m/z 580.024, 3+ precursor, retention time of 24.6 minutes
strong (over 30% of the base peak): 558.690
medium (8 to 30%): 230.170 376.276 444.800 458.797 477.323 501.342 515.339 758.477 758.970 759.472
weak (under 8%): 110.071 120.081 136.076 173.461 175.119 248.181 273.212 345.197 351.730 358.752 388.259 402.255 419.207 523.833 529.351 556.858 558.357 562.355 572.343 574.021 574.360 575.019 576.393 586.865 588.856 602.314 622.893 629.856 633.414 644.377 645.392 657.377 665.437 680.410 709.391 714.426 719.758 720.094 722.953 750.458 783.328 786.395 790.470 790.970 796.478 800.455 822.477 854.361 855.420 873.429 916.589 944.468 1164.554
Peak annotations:
  376.276 y1
  562.355 y2
  709.391 y3
  822.477 y4
  345.197 b1
  351.730 b2 2+
  402.255 b3 2+
  916.589 b4
  458.797 b4 2+
  515.339 b5 2+
  588.856 b6 2+
  645.392 y3-CH4SO
  758.477 y4-CH4SO
  558.690 precursor-CH4SO 3+
  574.021 precursor-H2O 3+
  230.170 cleaved tag
  574.360 precursor-H2O 3+ isotope
Proposed sequence: [TMT6plex]-DK[TMT6plex]TIIM[Oxidation]WK[TMT6plex] (probable, 90%)
Modifications: a TMT 6/10/11-plex tag on the N-terminus, a TMT 6/10/11-plex tag on K2, oxidation on M6 and a TMT 6/10/11-plex tag on K8 | Formula: C72[13C]12H139N14[15N]3O19S | Monoisotopic mass: 1737.0467 Da | Cleavages seen: 7 of 7 | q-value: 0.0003 | Protein: Small ribosomal subunit protein RACK1 (RACK1, P63244) | Location: 37-44 | Protein's organism: Homo sapiens
Probably mixed in: [TMT6plex]-EGWPSSAYGVTK[TMT6plex] (3+), giving y2 477.323, y3 576.393, b3 602.314, y4 633.414, b5 786.395, y5 796.478, b6 873.429, b7 944.468, b9 1164.554

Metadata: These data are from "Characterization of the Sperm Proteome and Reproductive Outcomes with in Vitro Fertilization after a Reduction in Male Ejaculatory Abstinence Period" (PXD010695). The sample was prepared from Homo sapiens. Sample conditions: material: sperm from semen; clinical group: normal. The proteins underwent trypsin digestion. MS instrument: Orbitrap Fusion | fragmentation: HCD.